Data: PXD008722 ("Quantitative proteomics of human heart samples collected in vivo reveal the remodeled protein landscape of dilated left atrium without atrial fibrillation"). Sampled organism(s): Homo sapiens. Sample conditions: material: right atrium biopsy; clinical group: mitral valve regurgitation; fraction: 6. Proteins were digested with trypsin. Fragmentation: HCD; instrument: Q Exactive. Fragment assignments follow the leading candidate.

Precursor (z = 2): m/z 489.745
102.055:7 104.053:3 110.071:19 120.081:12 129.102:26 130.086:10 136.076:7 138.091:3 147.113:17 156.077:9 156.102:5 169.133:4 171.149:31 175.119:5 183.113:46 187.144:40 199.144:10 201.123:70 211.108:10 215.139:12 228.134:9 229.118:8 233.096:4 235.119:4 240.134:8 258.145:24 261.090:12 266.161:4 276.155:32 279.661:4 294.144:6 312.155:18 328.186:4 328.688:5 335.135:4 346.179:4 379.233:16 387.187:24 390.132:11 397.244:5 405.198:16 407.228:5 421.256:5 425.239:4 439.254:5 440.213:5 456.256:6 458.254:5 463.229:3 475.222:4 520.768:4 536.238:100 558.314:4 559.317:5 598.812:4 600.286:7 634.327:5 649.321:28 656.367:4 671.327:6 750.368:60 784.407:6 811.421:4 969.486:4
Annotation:
ion	m/z
y1	147.113
y2	276.155
y3	405.198
y4	536.238
y5	649.321
y6	750.368
b2	229.118
y1-H2O	129.102
y1-NH3	130.086
y2-H2O	258.145
y3-H2O	387.187
b2-H2O	211.108
b3-H2O	312.155
b4-H2O	425.239
a1	102.055
a2	201.123
int(TI-CO)	187.144
int(TI)	215.139
int(ME-CO)	233.096
int(ME)	261.090
int(TIM)	346.179
int(MEE)	390.132
int(TIME)	475.222
M immonium	104.053
Putative peptide: EVTIMEEK (confidence 99%)
Theoretical neutral mass: 977.4739 Da | Share of listed intensity explained: 64% | Bond coverage: 6 of 7 | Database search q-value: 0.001